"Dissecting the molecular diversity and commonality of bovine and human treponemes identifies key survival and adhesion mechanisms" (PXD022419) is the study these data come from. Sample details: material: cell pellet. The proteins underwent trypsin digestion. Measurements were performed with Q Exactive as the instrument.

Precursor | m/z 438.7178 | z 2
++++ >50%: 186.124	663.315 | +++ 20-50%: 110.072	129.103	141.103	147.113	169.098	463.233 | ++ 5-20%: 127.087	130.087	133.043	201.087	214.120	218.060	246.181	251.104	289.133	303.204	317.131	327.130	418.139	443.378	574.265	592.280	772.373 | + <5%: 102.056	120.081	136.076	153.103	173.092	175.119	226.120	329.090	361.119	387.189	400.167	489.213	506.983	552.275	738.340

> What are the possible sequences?
NVAEC(+57.02)GVK 99%

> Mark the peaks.
* 102.056 = immonium E
* 129.103 = y1-H2O
* 130.087 = y1-NH3
* 133.043 = immonium C(cam)
* 147.113 = y1
* 173.092 = AE-CO internal
* 186.124 = a2
* 201.087 = AE internal
* 214.120 = b2
* 218.060 = C(+57.02)G internal
* 246.181 = y2
* 303.204 = y3
* 317.131 = C(+57.02)GV internal
* 361.119 = AEC(+57.02) internal
* 418.139 = AEC(+57.02)G internal
* 463.233 = y4
* 574.265 = y5-H2O
* 592.280 = y5
* 663.315 = y6

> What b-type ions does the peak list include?
b2.

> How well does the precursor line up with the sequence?
Calculated m/z: 438.7158; error: +4.5 ppm.

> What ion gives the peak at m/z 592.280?
The ion at m/z 592.280 is y5, corresponding to the last 5 residues (ECGVK), charge 1+.

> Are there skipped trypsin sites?
None were missed.